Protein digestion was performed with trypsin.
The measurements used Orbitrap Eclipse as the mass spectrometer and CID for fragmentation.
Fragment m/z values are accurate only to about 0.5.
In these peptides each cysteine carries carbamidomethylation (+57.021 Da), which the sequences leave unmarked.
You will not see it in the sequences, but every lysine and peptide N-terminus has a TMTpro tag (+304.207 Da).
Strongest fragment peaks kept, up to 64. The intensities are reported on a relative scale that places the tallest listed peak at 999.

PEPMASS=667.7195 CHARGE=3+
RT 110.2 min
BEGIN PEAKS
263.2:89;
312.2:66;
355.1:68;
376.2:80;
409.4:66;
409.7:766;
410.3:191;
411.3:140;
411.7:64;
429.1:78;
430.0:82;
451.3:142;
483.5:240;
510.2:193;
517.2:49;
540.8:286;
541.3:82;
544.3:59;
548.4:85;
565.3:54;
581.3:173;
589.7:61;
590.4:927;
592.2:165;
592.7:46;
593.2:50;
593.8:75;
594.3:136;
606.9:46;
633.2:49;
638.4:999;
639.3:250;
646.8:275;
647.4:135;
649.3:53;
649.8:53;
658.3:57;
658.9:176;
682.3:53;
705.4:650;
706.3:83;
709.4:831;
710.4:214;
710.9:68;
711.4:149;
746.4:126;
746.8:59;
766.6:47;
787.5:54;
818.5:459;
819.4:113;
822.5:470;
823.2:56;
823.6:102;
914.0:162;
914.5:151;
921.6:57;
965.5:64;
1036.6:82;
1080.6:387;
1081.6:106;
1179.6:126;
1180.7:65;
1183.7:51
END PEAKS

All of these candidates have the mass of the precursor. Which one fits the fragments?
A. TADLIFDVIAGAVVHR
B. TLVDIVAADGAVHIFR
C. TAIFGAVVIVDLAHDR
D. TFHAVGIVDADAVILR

A, sequence TADLIFDVIAGAVVHR.

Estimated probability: 99%
Labelled peaks:
- y6, 638.4
- b8^2+, 590.4
- y7, 709.4
- b5^2+, 409.7
- b4 or y13^2+, 705.4
- y8, 822.5
- b5, 818.5
- b7, 1080.6
- b7^2+, 540.8
- b9^2+, 646.8
- y6 M+1, 639.3
- b6^2+, 483.5
- y7 M+1, 710.4
- y4, 510.2
- y5, 581.3
- y11^2+ or b3, 592.2
- b15^2+, 914.0
- y3, 411.3
- b12^2+, 746.4
- b8, 1179.6
- b5 M+1, 819.4
- b7 M+1, 1081.6
- y10, 1036.6
- b11^2+, 710.9
- y7^2+, 355.1
- y2, 312.2
- b8 M+1, 1180.7
- b6, 965.5
- y8^2+, 411.7
- y9, 921.6
- b10^2+, 682.3
- y11, 1183.7